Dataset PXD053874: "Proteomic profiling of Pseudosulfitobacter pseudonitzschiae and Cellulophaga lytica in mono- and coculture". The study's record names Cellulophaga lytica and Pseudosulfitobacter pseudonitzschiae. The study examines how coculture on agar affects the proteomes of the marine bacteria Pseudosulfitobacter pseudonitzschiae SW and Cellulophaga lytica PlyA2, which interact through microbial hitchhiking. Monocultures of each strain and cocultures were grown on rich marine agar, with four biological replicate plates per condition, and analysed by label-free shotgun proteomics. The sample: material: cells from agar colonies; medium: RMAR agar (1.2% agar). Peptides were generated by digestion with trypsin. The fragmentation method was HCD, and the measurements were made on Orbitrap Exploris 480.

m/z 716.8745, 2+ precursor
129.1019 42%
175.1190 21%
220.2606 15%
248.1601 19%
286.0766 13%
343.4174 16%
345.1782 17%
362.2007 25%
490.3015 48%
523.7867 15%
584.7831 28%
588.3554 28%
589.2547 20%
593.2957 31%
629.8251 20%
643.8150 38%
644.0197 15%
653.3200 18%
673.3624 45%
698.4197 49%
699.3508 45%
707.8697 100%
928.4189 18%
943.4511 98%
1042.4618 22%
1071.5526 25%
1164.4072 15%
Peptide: SALDRGDIDKNTK (0.99)
PTMs: none; Elemental formula: C58H101N19O23; Error: +1.9 ppm; Backbone bonds with an ion: 6 of 12; Residues whose order the peaks leave open: A2-D4, R5-D9
Fragment annotation: y1-H2O 129.1019 | y2 248.1601 | y3-NH3 345.1782 | y3 362.2007 | y4 490.3015 | y9(2+) 523.7867 | b11-NH3(2+) 584.7831 | b11(2+) 593.2957 | b12(2+) 643.8150 | y12(2+) 673.3624 | precursor-H2O(2+) 707.8697 | b9 943.4511 | b10 1071.5526